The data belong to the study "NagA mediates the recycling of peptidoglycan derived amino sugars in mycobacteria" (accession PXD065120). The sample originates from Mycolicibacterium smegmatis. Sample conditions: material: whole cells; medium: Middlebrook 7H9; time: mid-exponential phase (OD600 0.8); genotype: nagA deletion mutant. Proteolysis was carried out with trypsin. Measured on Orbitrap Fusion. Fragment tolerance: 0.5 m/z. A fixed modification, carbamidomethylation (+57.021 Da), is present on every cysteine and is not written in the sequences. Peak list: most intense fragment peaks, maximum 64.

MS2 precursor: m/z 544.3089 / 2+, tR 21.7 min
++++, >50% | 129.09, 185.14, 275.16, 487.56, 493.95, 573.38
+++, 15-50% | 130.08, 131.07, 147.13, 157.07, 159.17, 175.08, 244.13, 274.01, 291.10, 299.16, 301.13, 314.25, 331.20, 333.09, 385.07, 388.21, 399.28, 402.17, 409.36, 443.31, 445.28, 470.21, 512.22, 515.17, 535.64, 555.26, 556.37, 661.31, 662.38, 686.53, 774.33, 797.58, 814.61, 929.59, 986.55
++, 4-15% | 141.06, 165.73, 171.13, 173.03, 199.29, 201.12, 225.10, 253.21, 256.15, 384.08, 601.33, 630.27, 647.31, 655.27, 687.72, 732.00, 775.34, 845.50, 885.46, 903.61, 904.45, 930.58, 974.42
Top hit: TGDQLQGIKK (prob. 99%)
Mods: none; Molecular formula: C46H82N14O16; Calculated monoisotopic mass: 1086.6033 Da; Bonds covered: 9 of 9; Protein's organism: Mycolicibacterium smegmatis; Measured neutral mass: 1086.603 Da
Annotation:
147.13,y1
275.16,y2
388.21,y3
445.28,y4
573.38,y5
686.53,y6
814.61,y7
929.59,y8
986.55,y9
493.95,y9^2+
159.17,b2
274.01,b3
402.17,b4
515.17,b5
129.09,y1-H2O
141.06,b2-H2O
256.15,b3-H2O
384.08,b4-H2O
385.07,b4-NH3
535.64,precursor-H2O^2+
687.72,y6 isotope
930.58,y8 isotope